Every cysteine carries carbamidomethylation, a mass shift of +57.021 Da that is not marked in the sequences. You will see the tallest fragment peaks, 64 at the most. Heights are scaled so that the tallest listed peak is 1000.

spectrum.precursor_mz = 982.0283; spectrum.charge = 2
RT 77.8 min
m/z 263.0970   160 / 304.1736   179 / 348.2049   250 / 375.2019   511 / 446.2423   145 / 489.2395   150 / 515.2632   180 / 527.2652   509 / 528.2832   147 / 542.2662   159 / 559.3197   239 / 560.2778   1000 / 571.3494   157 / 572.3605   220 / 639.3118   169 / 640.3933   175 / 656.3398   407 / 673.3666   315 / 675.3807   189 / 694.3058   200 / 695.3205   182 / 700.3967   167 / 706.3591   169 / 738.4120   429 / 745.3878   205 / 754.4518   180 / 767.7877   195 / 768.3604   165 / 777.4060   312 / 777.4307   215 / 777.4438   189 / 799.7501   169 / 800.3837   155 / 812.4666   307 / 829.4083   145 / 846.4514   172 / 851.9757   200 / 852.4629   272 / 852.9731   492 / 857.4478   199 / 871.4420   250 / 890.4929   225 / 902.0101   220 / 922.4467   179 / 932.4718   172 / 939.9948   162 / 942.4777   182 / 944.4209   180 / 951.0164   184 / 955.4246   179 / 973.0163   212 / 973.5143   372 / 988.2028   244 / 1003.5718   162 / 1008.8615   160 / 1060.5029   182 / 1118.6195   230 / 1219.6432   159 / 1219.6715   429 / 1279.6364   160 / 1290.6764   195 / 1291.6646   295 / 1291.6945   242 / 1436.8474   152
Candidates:
- NFLNAIATDIIHLHSQR, confident
Molecular formula: C87H139N27O25; Calculated mass: 1962.0435 Da; Precursor error: -0.8 ppm; Share of listed intensity explained: 34%; Species: Homo sapiens; Residues the ladder does not order: N1-L3, H12-L13, H14-R17
What each peak is:
560.2778,b5
375.2019,b3
527.2652,y4
656.3398,b6-NH3
973.5143,precursor-NH3²⁺
673.3666,b6
777.4060,y6
1118.6195,y9
890.4929,y7
973.0163,precursor-H2O²⁺
1290.6764,y11
942.4777,b9-H2O
1003.5718,y8
542.2662,b5-H2O
1219.6432,y10
489.2395,b4

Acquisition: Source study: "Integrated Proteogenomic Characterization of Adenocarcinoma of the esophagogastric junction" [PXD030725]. Species sampled: Homo sapiens. The sample: material: esophagogastric junction tissue. Proteins were digested with trypsin. Data acquired on autoflex.